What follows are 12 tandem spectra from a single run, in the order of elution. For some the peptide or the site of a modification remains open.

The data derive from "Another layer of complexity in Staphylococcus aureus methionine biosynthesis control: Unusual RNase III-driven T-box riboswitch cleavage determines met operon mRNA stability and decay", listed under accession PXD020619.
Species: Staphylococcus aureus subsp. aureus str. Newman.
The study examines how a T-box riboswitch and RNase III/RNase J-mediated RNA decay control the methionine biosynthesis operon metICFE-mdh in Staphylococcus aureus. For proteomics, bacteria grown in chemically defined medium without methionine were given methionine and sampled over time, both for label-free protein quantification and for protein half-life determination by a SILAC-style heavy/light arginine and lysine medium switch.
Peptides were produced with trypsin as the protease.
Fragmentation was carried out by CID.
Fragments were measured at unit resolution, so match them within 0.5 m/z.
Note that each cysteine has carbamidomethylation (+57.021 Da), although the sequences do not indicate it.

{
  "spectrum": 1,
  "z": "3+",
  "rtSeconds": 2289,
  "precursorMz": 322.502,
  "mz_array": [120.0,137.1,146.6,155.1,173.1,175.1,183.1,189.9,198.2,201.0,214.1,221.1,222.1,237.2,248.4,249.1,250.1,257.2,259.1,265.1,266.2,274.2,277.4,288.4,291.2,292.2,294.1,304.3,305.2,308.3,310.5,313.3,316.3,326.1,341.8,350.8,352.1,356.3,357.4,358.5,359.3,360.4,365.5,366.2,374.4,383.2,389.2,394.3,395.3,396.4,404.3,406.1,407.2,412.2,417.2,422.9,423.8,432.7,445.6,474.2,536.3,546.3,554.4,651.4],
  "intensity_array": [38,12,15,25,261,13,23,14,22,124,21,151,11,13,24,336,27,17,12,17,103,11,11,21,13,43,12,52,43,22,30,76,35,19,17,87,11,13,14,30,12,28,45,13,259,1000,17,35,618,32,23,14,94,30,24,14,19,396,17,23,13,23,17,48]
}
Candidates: {"TVNPFDHK[+8.0142]": "almost certain"}
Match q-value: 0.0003; Protein: Glutamyl-tRNA(Gln) amidotransferase subunit A (gatA, A6QIC8)
Labelled peaks:
  383.2 y6^2
  432.7 y7^2
  173.1 a2
  374.4 y6-18^2
  201.0 b2
  407.2 y3
  651.4 y5
  292.2 y2
  120.0 imm(F)
  412.2 b4
  155.1 y1
  183.1 b2-18

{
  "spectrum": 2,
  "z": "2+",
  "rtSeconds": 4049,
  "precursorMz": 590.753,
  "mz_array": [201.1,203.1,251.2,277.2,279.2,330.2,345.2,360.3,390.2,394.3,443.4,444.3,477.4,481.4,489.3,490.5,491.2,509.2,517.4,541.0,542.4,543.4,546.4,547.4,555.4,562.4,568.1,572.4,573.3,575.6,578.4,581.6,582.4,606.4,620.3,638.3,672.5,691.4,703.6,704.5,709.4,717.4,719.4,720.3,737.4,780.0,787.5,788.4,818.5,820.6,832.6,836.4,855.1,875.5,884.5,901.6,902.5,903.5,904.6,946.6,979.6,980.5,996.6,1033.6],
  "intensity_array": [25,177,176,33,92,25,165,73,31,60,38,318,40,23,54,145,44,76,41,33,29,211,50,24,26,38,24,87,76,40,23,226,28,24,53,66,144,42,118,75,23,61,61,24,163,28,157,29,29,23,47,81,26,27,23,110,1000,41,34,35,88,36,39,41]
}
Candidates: {"FMDDEVVCR[+10.0083]": "almost certain"}
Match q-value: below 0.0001; Protein: DNA-directed RNA polymerase subunit beta (rpoB, A6QEJ4)
Labelled peaks:
  902.5 y7
  444.3 y3
  581.6 precursor-18^2
  543.4 y4
  251.2 a2
  345.2 y2
  737.4 b6
  787.5 y6
  672.5 y5
  279.2 b2
  836.4 b7
  509.2 b4
  638.3 b5
  719.4 b6-18
  394.3 b3
  620.3 b5-18
  903.5 y7 13C
  1033.6 y8
  996.6 b8
  788.4 y6 13C
  818.5 b7-18
  720.3 b6-18 13C
  884.5 y7-18

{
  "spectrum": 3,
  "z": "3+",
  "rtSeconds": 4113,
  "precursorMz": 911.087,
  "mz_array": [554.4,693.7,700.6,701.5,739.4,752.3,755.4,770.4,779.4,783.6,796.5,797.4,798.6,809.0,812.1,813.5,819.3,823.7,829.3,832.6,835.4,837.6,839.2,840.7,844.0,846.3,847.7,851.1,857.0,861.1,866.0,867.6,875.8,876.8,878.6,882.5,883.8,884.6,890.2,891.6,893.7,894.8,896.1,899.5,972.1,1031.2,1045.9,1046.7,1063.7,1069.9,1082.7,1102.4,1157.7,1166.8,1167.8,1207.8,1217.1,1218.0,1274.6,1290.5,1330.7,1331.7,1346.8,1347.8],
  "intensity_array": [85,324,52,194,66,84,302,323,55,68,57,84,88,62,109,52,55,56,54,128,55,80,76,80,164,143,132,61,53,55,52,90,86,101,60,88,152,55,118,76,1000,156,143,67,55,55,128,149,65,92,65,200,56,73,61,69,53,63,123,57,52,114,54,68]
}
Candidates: {"SPNTEIYQHEM[+15.9949]PGGQYSNLSQQAK[+8.0142]": "more likely than not", "SPNTEIYQHEMP[+15.9949]GGQYSNLSQQAK[+8.0142]": "less likely"}
The fragments leave the site open.
Protein: Pyruvate carboxylase (pycA, A0A0H3JRU9)
Labelled peaks under the best match:
  693.7 y13^2
  770.4 b14-18^2
  1102.4 y19^2
  1046.7 y9
  1045.9 y18^2
  1166.8 y20^2
  796.5 y7
  1217.1 y21^2

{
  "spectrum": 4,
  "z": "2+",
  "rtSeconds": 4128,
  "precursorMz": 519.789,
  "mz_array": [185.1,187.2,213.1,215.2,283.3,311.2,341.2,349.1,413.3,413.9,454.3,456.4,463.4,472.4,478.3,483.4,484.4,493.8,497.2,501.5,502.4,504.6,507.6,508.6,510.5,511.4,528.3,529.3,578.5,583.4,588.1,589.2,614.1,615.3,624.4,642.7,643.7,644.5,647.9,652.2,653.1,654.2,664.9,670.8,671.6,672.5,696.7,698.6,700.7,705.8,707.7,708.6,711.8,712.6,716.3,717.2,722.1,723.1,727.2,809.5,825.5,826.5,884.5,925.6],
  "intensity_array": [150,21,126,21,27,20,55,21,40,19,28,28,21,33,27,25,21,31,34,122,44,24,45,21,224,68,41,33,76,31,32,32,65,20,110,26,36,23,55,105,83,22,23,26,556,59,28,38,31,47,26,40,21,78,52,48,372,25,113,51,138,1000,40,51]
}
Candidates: {"LVNEEIWK[+8.0142]": "almost certain"}
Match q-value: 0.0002; Protein: Alanine--tRNA ligase (alaS, A6QHF9)
Labelled peaks:
  826.5 y6
  185.1 a2
  213.1 b2
  712.6 y5
  341.2 y2
  809.5 y6-17
  925.6 y7
  884.5 b7
  698.6 b6
  583.4 y4
  456.4 b4

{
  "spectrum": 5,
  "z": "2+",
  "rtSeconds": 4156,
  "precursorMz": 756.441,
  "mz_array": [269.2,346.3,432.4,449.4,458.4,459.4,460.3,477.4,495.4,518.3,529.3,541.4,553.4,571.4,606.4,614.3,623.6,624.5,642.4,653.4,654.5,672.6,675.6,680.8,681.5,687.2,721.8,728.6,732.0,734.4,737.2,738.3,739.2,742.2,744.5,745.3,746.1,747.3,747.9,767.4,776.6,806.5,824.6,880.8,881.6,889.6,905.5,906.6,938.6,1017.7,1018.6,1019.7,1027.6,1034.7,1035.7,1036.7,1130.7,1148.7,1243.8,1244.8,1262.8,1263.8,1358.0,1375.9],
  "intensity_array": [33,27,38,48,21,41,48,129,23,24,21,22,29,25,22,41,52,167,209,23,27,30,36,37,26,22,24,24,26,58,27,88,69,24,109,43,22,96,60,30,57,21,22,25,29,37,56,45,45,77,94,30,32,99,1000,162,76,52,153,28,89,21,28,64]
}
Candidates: {"K[+8.0142]LNIPGEEQLINK[+8.0142]": "almost certain"}
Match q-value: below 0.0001; Protein: Alkyl hydroperoxide reductase subunit F (ahpF, P66012)
Labelled peaks:
  1035.7 y9
  1036.7 y9 13C
  1243.8 b11
  477.4 b4
  747.3 precursor-18^2
  1018.6 y9-17
  1262.8 y11
  1375.9 y12
  1148.7 y10
  623.6 y5
  449.4 a4
  938.6 y8
  459.4 b4-18
  889.6 b8
  269.2 y2
  1019.7 y9-17 13C
  881.6 y7
  346.3 b3-18
  495.4 y4
  606.4 y5-17
  1263.8 y11 13C

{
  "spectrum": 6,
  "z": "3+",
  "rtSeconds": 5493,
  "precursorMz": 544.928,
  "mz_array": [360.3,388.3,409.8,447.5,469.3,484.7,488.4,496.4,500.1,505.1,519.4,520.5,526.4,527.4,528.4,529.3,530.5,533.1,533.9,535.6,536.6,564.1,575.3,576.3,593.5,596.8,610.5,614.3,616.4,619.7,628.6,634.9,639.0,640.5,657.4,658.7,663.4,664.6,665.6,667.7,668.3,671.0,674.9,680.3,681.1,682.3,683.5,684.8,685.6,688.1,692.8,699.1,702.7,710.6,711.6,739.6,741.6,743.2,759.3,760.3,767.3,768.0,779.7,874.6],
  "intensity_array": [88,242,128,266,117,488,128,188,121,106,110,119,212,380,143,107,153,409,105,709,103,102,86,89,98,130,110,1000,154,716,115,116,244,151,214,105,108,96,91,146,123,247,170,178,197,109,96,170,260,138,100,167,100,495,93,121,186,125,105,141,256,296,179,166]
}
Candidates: {"EYIMQDGDIVHFR[+10.0083]": "less likely"}
Labelled peaks:
  614.3 y10^2
  484.7 y8^2
  533.1 b9^2
  671.0 y11^2
  469.3 y3

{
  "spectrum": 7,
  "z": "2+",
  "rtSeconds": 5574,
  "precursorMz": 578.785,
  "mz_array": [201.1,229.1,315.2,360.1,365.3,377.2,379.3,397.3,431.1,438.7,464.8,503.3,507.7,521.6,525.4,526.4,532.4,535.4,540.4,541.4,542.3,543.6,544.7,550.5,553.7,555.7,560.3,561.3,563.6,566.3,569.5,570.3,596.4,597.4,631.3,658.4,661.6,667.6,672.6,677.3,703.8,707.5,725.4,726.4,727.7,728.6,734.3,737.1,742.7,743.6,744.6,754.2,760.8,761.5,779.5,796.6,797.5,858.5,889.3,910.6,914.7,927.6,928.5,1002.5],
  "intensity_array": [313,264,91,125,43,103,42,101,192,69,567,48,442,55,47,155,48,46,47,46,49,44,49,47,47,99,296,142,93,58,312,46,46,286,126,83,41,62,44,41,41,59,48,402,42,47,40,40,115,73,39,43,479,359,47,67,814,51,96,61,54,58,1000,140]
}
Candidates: {"DIMAEAEELK[+8.0142]": "almost certain"}
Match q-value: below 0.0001; Protein: L-lactate dehydrogenase 1 (ldh1, A6QDL6)
Labelled peaks:
  928.5 y8
  797.5 y7
  464.8 y8^2
  726.4 y6
  201.1 a2
  569.5 precursor-18^2
  560.3 b5
  597.4 y5
  229.1 b2
  526.4 y4
  561.3 b5 13C
  1002.5 b9
  631.3 b6
  360.1 b3
  397.3 y3
  889.3 b8
  542.3 b5-18
  779.5 y7-18
  379.3 y3-18

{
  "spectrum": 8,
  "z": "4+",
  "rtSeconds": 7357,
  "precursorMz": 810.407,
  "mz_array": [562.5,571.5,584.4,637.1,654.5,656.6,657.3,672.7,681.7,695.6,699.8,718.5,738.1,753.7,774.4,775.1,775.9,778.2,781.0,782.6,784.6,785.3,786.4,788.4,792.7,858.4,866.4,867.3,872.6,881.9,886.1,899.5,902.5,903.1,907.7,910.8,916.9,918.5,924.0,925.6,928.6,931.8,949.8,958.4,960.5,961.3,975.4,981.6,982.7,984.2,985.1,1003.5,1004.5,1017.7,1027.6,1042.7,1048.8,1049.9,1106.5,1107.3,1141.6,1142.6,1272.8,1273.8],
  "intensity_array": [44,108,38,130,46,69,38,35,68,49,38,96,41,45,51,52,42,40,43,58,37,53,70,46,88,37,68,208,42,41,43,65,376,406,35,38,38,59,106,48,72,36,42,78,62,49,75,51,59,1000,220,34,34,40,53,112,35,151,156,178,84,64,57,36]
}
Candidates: {"LNEINSDIQNMYAENQGLLETDK[+8.0142]TIIDK[+8.0142]": "more likely than not", "INEINSDIQNMYAENQGLLETDK[+8.0142]TIIDK[+8.0142]": "less likely"}
These differ only by I and L, which have the same mass.
Labelled peaks under the best match:
  984.2 y17^2
  902.5 y16^2
  867.3 y15^2
  1106.5 y19^2
  1049.9 y18^2
  637.1 b11^2
  1042.7 y27^3
  571.5 b10^2
  924.0 y24^3
  718.5 b12^2
  1141.6 b10
  786.4 b7
  899.5 b8
  1142.6 b10 13C
  1027.6 b9
  584.4 b5

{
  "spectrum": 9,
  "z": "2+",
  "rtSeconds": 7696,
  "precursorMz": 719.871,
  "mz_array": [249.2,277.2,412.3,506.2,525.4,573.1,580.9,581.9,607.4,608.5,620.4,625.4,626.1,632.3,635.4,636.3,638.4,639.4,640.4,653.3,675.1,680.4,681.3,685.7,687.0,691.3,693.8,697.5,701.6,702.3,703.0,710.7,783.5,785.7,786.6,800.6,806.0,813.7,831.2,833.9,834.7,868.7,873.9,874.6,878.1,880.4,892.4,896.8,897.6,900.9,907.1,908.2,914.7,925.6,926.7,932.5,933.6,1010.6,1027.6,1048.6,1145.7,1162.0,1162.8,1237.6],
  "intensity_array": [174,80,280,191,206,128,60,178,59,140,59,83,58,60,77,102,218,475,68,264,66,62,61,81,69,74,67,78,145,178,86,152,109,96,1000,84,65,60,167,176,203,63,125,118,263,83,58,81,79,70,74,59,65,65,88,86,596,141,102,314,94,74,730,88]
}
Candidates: {"YLNDFFNLNIR[+10.0083]": "almost certain"}
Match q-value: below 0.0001; Protein: Uncharacterized protein (NWMN_0842, A0A0H3K7S4)
Labelled peaks:
  786.6 y6
  1162.8 y9
  933.6 y7
  639.4 y5
  1048.6 y8
  412.3 y3
  653.3 b5
  638.4 y10^2
  525.4 y4
  506.2 b4
  581.9 y9^2
  249.2 a2
  710.7 precursor-18^2
  1010.6 b8-17
  783.5 b6-17
  636.3 b5-17
  1027.6 b8
  1145.7 y9-17
  1237.6 b10-17
  277.2 b2
  635.4 b5-18
  640.4 y5 13C

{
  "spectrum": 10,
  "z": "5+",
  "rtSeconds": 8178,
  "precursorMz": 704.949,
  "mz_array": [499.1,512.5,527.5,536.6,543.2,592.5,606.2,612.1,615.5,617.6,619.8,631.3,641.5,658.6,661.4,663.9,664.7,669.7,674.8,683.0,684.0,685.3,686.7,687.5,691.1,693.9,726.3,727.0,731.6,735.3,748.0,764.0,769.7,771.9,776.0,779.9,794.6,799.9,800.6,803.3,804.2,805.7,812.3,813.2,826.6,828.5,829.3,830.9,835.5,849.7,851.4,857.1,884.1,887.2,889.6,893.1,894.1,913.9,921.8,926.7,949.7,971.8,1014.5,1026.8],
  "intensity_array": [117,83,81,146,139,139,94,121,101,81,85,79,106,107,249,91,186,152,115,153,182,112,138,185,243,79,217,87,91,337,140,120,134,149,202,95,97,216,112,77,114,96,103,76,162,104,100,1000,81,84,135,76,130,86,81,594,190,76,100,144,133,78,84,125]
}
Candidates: {"FK[+8.0142]EVPELTDEIANELDAEANTVDEYK[+8.0142]ENLR[+10.0083]": "highly likely"}
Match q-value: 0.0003; Protein: Trigger factor (tig, A6QHK9)
Labelled peaks:
  893.1 y15^2
  735.3 y12^2
  926.7 b16^2
  748.0 b13^2
  851.4 b7
  949.7 y16^2
  1026.8 b18^2
  971.8 y25^3
  857.1 y22^3

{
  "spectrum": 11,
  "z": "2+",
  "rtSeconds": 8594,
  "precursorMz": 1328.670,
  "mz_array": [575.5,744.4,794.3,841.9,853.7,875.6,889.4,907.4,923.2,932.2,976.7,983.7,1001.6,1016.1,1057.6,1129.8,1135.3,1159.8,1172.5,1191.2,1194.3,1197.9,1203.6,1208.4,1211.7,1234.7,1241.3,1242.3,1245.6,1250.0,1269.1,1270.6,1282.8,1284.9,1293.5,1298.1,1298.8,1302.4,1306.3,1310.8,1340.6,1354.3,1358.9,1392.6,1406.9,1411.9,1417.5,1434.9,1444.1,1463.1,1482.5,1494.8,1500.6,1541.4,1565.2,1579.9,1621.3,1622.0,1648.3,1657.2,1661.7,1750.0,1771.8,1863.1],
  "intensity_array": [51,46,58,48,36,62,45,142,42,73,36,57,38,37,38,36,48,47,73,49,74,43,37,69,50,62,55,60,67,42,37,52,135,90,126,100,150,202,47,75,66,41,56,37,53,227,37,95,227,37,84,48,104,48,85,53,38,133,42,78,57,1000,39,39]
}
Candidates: {"DADSLYEIPLQLSQQNMDDIVIK[+8.0142]": "highly likely"}
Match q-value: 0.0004; Protein: CTP synthase (pyrG, A6QIX1)
Labelled peaks:
  1750.0 y15
  1411.9 y12
  1298.8 y11
  907.4 b8
  932.2 y16^2
  1245.6 b11
  1340.6 b12-18
  875.6 y15^2
  794.3 b7
  1211.7 y10
  889.4 b8-18
  1863.1 y16

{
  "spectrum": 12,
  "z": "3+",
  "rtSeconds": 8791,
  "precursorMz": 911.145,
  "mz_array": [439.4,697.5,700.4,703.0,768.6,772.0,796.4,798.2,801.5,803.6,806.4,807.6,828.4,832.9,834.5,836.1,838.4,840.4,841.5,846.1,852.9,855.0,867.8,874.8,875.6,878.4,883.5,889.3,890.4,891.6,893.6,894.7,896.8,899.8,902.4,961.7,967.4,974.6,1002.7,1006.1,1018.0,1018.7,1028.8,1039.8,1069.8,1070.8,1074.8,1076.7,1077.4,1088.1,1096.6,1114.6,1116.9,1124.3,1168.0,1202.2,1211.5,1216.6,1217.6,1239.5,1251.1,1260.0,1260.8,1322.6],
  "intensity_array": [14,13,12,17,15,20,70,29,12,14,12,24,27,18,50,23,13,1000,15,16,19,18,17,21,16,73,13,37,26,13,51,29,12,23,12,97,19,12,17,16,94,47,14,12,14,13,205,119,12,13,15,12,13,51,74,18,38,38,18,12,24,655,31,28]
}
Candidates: {"VNPSSVILSSVLMLEHLGWQEAADK[+8.0142]": "highly likely"}
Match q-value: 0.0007; Protein: Isocitrate dehydrogenase [NADP] (icd, P65099)
Labelled peaks:
  840.4 y23^3
  1260.0 y23^2
  1074.8 y19^2
  961.7 y17^2
  1018.0 y18^2
  1168.0 y21^2
  878.4 y24^3
  1124.3 y20^2
  1211.5 y22^2
  874.8 y15^2